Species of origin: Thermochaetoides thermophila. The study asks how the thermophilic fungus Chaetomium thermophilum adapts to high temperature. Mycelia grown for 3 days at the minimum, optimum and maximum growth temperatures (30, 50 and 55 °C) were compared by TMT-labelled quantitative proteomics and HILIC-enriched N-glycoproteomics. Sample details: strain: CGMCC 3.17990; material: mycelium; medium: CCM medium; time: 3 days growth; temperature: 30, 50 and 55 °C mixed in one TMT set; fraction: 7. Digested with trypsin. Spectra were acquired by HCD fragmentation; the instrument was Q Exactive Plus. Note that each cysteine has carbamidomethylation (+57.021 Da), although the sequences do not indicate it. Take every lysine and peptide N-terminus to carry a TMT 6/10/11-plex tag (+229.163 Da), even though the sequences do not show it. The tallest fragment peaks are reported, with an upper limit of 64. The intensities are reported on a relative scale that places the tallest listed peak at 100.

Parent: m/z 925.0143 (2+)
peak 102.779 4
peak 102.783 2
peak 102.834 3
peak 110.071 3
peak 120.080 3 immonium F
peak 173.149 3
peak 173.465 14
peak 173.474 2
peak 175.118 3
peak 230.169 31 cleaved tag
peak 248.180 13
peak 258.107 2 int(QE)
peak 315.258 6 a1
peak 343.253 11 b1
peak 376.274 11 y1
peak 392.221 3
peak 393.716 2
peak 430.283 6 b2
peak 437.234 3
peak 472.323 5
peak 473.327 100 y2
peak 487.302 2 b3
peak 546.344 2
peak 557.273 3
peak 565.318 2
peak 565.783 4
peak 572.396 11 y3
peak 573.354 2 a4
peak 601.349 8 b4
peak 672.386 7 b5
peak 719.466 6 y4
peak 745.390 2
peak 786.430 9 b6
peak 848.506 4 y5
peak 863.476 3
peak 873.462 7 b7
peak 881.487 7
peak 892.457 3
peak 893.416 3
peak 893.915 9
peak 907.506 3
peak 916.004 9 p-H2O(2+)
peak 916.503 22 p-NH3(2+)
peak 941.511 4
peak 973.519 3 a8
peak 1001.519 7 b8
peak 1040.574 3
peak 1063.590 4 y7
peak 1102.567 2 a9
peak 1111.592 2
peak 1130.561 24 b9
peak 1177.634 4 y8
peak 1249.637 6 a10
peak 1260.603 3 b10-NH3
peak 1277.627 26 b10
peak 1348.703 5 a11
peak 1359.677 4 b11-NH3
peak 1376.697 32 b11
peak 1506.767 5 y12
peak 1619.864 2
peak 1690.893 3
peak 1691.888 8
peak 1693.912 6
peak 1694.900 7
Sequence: LSGNANSQEFVPK
Posterior probability: 99%
Mods: only the fixed ones
Elemental formula: C76[13C]8H135N19[15N]2O25
Error: -0.4 ppm
Bond coverage: 12 of 12
Source protein: GPI-anchored cell surface glycoprotein (CTHT_0026630, G0S6L4)
Location: 803-815
Taxon: Chaetomium thermophilum
Precursor neutral mass: 1848.014 Da
Order not fixed by the main ion series: none